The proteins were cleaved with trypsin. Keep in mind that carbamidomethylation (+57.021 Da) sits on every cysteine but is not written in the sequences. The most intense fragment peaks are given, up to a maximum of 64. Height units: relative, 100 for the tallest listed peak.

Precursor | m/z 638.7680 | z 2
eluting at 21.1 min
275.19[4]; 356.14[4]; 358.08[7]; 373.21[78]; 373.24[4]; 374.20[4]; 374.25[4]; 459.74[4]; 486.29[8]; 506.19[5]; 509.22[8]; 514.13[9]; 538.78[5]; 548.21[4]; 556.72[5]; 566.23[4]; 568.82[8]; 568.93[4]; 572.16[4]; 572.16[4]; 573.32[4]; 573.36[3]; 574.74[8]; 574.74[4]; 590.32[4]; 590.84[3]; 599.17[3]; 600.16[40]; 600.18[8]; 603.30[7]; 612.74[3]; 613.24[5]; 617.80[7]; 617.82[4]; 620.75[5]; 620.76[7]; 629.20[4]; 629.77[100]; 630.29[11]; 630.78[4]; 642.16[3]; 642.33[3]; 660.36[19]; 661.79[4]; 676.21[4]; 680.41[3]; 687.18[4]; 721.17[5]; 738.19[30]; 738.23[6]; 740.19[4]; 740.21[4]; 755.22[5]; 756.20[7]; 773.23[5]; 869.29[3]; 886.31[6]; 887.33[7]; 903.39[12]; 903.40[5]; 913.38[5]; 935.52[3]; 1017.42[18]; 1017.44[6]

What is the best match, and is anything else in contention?
- QMNY[Phospho]SSLPEK (99%)

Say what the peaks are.
629.77	precursor-H2O 2+
373.21	y3
600.16	b4-NH3
660.36	y6
1017.42	y8
903.39	y7
486.29	y4
574.74	y9 2+
509.22	y8 2+
358.08	NY[Phospho] internal
886.31	b7-H2O
773.23	b6-H2O
566.23	y9-NH3 2+
573.32	y5
687.18	b5-NH3
356.14	b3-H2O
599.17	b4-H2O

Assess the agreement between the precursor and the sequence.
m/z calculated: 638.7676. Resulting error: +0.6 ppm.